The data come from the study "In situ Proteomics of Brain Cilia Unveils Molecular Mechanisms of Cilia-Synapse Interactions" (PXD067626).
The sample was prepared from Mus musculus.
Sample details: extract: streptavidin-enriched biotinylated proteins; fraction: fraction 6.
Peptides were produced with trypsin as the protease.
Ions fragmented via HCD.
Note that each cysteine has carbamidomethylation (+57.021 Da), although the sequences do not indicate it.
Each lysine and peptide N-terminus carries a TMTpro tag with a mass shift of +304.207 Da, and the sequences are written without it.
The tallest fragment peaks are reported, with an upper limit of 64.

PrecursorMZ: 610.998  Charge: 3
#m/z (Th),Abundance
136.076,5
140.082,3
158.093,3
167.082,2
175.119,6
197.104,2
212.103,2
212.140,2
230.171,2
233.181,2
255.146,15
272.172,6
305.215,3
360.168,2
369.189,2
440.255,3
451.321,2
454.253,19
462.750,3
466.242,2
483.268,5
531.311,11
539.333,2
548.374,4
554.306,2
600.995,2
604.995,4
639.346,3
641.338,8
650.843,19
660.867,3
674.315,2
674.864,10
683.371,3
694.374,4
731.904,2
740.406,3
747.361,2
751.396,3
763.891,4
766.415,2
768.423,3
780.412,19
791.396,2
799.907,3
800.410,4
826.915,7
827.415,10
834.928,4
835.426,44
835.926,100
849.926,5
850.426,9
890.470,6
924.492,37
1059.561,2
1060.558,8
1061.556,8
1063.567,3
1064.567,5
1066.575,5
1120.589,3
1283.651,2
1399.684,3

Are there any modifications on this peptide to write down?
No, there is none to report.

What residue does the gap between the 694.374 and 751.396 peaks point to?
The gap comes to 57.022. The residue that fits is glycine (G), residue mass 57.021.

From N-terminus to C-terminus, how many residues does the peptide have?
Residues: 14.

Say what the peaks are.
mz,ion
175.119,y1 +R
272.172,y2 +P
483.268,y4 +PN
554.306,y5 +A
641.338,y6 +S
740.406,y7 +V
924.492,y9 +PS
462.750,y9++
650.843,y12++ +YGR
531.311,b2 +PE
694.374,b3 +Y
751.396,b4 +G
454.253,b5++ +R
639.346,b9++
674.864,b10++ +A
780.412,b12++ +PN
158.093,y1-NH3
255.146,y2-NH3
369.189,y3-NH3
466.242,y4-NH3
1063.567,y10-NH3
1120.589,y11-NH3
1283.651,y12-NH3
890.470,b5-NH3
604.995,p-H2O+++
212.103,int(PN)
136.076,imm(Y)
305.215,tag ion

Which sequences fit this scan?
PEYGRPSVSAPNPR, probability 99%

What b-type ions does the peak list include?
b2, b3, b4, b5, b9, b10 and b12.

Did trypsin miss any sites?
No.

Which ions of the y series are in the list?
y1, y2, y4, y5, y6, y7, y9 and y12.